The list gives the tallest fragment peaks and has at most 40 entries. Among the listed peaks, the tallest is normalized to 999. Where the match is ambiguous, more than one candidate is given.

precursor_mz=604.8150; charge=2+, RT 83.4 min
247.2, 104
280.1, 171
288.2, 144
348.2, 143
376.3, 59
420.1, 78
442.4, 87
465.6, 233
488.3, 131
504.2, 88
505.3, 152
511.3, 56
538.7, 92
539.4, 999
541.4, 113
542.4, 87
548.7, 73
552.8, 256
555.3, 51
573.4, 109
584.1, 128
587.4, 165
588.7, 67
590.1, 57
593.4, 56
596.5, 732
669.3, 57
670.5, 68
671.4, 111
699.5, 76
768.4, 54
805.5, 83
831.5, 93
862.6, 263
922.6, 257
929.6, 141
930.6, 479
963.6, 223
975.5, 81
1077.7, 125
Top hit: [TMT6plex]-LVVEC[Carbamidomethyl]VM[Oxidation]N 95%
Modified residues: a TMT 6/10/11-plex tag on the N-terminus, carbamidomethylation on C5 and oxidation on M7
Matched intensity: 24%
Backbone bonds with an ion: 4 of 7
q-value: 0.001
Protein match: Fatty acid-binding protein 5 (FABP5, Q01469)
Location: 116-123
Species: Homo sapiens
Annotated peaks:
mz,ion
280.1,y2
442.4,b2
539.4,y4
541.4,b3
670.5,b4
929.6,b6

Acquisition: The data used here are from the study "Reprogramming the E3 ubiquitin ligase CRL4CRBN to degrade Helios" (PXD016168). Sample organism: Homo sapiens. Sample details: run type: fraction series; strain: Jurkat; material: cells; health: T-cell acute lymphoblastic leukemia cell line; time: 4 hours; tmt channels: vehicle (DMSO) x3, ALV1 1 µM, ALV2 1 µM; fraction: 22. Protease for the digest: trypsin. The instrument was Orbitrap Fusion Lumos, and the fragmentation method was CID. Fragment m/z values are accurate only to about 0.5.